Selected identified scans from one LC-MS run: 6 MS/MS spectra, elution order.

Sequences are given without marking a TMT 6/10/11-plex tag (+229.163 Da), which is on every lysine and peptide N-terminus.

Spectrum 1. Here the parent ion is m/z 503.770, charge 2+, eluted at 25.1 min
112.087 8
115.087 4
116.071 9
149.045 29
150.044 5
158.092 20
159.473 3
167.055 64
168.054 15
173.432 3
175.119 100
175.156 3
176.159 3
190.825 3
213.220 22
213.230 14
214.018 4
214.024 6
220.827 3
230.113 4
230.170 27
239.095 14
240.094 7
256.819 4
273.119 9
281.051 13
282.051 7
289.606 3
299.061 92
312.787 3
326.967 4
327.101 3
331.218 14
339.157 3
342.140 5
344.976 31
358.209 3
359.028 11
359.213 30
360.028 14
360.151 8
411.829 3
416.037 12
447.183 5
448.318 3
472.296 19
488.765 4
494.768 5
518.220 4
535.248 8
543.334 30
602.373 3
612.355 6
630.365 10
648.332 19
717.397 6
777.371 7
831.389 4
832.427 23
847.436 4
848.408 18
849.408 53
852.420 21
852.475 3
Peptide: EIASSDR
Probability correct: 99%
Peak assignments:
ion	m/z
Imm-R-17	112.087
y1-17	158.092
y1	175.119
whole tag	230.170
y2-17	273.119
a1	331.218
b1	359.213
y3-17	360.151
y4-17	447.183
b2	472.296
precursor-18(2+)	494.768
y5-17	518.220
y5	535.248
b3	543.334
a4	602.373
b4-18	612.355
b4	630.365
y6	648.332
b5	717.397
b6	832.427

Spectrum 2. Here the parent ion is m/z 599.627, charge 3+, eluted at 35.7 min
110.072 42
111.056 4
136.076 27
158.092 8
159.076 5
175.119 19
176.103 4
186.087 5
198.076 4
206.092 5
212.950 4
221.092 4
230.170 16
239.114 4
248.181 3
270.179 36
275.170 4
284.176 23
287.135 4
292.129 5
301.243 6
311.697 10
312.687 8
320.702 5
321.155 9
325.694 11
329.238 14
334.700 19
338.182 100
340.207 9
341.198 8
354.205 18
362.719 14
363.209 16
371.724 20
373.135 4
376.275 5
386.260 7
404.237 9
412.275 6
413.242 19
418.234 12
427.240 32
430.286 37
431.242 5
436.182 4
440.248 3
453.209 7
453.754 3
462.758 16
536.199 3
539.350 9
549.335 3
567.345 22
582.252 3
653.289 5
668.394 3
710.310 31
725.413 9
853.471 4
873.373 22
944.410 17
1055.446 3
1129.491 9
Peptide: VTHTGQAYGAEDYR
Probability correct: 99%
Peak assignments:
ion	m/z
Imm-H	110.072
Imm-Y	136.076
y1-17	158.092
int. TG	159.076
y1	175.119
int. GQ	186.087
int. YG	221.092
whole tag	230.170
int. TH	239.114
b3-18(2+)	275.170
b3(2+)	284.176
int. TGQ	287.135
int. AYG	292.129
a1	301.243
y2-17	321.155
b4-18(2+)	325.694
b1	329.238
b4(2+)	334.700
y2	338.182
b5-18(2+)	354.205
b5(2+)	363.209
int. GAED	373.135
b2-18	412.275
b6-18(2+)	418.234
b6(2+)	427.240
b2	430.286
y3-17	436.182
y3	453.209
b7-18(2+)	453.754
b7(2+)	462.758
a3	539.350
b3-18	549.335
b3	567.345
y4	582.252
y5	653.289
b4	668.394
y6	710.310
b5	725.413
b6	853.471
y7	873.373
y8	944.410
y9-17	1055.446
y10	1129.491

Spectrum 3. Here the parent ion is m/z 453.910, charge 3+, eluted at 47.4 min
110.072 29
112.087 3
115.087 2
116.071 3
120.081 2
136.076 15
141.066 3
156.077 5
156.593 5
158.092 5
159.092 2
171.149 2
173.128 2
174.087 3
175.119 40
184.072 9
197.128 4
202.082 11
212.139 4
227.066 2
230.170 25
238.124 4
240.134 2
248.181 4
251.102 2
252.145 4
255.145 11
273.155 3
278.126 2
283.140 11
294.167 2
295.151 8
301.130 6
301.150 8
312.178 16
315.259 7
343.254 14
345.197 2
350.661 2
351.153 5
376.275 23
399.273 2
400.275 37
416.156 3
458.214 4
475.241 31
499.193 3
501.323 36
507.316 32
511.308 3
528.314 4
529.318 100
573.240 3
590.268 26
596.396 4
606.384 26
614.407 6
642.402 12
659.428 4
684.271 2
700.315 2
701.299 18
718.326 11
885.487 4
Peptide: LGELQDYHR
Probability correct: 99%
Peak assignments:
ion	m/z
Imm-H	110.072
Imm-R-17	112.087
Imm-Y	136.076
y2(2+)	156.593
y1-17	158.092
y1	175.119
whole tag	230.170
y3(2+)	238.124
y2-18	294.167
y2-17	295.151
int. YH	301.130
y2	312.178
a1	315.259
b1	343.254
y5-18(2+)	350.661
y5-17(2+)	351.153
b2	400.275
int. DYH	416.156
y3-17	458.214
y3	475.241
a3	501.323
b3-18	511.308
b3	529.318
y4-17	573.240
y4	590.268
a4	614.407
b4	642.402
y5-18	700.315
y5-17	701.299
y5	718.326
b6	885.487

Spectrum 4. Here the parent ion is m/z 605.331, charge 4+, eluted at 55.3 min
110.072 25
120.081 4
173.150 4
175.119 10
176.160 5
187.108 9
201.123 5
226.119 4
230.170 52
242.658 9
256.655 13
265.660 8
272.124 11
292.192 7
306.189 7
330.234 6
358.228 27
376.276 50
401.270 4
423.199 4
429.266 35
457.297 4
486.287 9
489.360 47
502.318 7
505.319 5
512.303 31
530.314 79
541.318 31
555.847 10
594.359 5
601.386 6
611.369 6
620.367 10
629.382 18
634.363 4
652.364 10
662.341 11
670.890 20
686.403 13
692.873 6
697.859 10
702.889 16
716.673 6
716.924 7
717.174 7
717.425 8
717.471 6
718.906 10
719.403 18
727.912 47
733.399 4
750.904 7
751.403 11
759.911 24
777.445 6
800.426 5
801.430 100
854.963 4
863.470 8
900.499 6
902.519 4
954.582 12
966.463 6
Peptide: QATVGDVNTERPGM[Oxidation]LDLK
Probability correct: 99%
Peak assignments:
ion	m/z
int. TV	201.123
whole tag	230.170
int. VGD	272.124
a1	330.234
b1	358.228
y1	376.276
a2	401.270
b2	429.266
y2	489.360
a3	502.318
b3-18	512.303
b3	530.314
a4	601.386
b4-18	611.369
y9-64(2+)	620.367
b4	629.382
y9(2+)	652.364
y10-64(2+)	670.890
b5	686.403
y10(2+)	702.889
y4	717.471
y11-64(2+)	727.912
y11-18(2+)	750.904
y11-17(2+)	751.403
y11(2+)	759.911
b6	801.430
b7	900.499
y7-64	954.582

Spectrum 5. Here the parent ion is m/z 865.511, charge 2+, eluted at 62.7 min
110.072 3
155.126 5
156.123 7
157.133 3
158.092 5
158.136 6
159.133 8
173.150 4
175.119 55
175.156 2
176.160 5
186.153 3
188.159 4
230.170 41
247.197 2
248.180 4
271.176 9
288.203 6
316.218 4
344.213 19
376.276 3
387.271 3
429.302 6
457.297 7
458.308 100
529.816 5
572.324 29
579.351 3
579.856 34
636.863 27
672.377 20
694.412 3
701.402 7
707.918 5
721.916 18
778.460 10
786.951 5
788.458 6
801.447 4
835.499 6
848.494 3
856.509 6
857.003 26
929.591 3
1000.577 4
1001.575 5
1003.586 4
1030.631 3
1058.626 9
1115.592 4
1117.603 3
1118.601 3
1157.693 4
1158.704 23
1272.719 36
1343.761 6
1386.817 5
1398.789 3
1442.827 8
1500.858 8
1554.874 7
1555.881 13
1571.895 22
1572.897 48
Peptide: NIDKEVDAVLR
Probability correct: 99%
Peak assignments:
ion	m/z
y1-17	158.092
y1	175.119
whole tag	230.170
y2-17	271.176
y2	288.203
a1	316.218
b1	344.213
y3	387.271
a2	429.302
b2	457.297
y4	458.308
b5(2+)	529.816
b3	572.324
b6(2+)	579.351
y8(2+)	579.856
b7(2+)	636.863
b8(2+)	672.377
int. DKEV	701.402
b9(2+)	721.916
b10(2+)	778.460
y7	801.447
precursor-18(2+)	856.509
precursor-17(2+)	857.003
a5	1030.631
b5	1058.626
b6	1157.693
y8	1158.704
b7	1272.719
b8	1343.761
y10	1386.817
b9	1442.827

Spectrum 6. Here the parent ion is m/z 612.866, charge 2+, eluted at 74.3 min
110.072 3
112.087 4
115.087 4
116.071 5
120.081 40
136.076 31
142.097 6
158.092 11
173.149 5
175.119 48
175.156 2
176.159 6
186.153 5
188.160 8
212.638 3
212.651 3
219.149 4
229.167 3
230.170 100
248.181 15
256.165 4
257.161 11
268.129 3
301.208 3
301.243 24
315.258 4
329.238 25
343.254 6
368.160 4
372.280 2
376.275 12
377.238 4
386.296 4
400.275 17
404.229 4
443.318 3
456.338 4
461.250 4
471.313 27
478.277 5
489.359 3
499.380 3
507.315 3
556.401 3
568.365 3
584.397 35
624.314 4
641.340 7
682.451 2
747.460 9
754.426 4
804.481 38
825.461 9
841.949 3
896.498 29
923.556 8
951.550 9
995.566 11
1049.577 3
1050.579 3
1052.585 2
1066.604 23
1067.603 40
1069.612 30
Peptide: VAALYGFVR
Probability correct: 99%
Peak assignments:
ion	m/z
Imm-R-17	112.087
Imm-F	120.081
Imm-Y	136.076
y1-17	158.092
y1	175.119
whole tag	230.170
int. AAL	256.165
y2-17	257.161
a1	301.243
b1	329.238
int. YGF	368.160
a2	372.280
b2	400.275
y3-17	404.229
a3	443.318
y4-17	461.250
b3	471.313
y4	478.277
a4	556.401
b4	584.397
y5-17	624.314
y5	641.340
b5	747.460
y6	754.426
b6	804.481
y7	825.461
y8	896.498
a7	923.556
b7	951.550

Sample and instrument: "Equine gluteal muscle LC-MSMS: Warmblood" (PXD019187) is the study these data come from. Species sampled: Equus caballus. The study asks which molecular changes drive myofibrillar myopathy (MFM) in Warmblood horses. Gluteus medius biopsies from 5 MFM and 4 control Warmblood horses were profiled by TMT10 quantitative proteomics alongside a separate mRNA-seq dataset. Sample details: strain: Warmblood; material: gluteus medius muscle; mixed groups: myofibrillar myopathy and control horses in one TMT10 set; extract: RIPA buffer protein extract, tryptic peptides. The peptides come from proteins digested with trypsin. Analysis was carried out on Q Exactive HF.